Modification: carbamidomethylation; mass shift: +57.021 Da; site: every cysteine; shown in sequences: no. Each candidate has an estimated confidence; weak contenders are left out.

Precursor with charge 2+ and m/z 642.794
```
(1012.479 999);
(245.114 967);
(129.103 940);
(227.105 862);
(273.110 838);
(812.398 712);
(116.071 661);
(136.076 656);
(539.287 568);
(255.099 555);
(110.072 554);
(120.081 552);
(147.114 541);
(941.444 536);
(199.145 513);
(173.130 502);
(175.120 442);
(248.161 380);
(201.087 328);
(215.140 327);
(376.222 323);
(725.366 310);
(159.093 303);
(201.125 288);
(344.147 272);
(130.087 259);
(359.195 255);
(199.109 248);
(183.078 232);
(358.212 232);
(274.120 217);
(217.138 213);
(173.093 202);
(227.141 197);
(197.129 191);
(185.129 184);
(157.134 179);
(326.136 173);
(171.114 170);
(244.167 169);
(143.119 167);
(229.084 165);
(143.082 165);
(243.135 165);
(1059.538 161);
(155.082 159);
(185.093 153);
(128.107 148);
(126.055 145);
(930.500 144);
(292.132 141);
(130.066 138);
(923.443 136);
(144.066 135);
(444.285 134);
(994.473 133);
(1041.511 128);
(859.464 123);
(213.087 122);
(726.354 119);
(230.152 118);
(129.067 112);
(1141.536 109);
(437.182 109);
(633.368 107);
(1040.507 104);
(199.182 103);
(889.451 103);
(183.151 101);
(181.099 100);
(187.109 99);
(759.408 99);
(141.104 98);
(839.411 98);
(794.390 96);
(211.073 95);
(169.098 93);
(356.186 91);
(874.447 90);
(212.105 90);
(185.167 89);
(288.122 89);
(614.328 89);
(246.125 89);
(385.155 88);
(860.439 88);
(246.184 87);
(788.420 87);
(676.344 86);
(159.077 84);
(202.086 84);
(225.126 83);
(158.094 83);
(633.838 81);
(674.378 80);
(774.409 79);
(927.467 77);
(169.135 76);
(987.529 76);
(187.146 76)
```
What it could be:
1. (+42.01)-TEAESWYQTK: 85%
Explained intensity: 52%
Protein match: Keratin, type II cytoskeletal 5 (KRT5, P13647)
Location: 355-364
Observed mass: 1283.573 Da
Order not fixed by the main ion series: none
Interpreted peaks: {"147.114": "y1", "248.161": "y2", "376.222": "y3", "539.287": "y4", "725.366": "y5", "812.398": "y6", "941.444": "y7", "1012.479": "y8", "144.066": "b1", "273.110": "b2", "344.147": "b3", "129.103": "y1-H2O", "130.087": "y1-NH3", "230.152": "y2-H2O", "358.212": "y3-H2O", "359.195": "y3-NH3", "794.390": "y6-H2O", "994.473": "y8-H2O", "255.099": "b2-H2O", "326.136": "b3-H2O", "116.071": "a1", "245.114": "a2", "173.093": "int EA-CO", "183.078": "int EA-H2O", "201.087": "int EA", "246.125": "int SW-CO", "274.120": "int SW", "288.122": "int AES", "292.132": "int YQ", "437.182": "int SWY", "136.076": "immonium Y", "159.093": "immonium W"}

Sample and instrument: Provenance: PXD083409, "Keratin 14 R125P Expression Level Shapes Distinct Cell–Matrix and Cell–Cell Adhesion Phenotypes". The sample derives from Homo sapiens. Sample conditions: material: integrin adhesion complexes from keratinocytes; time: 72 h culture; extract: DTBP-crosslinked integrin adhesion complex isolation, in-gel trypsin digestion. Protease: trypsin. MS used: Q Exactive HF.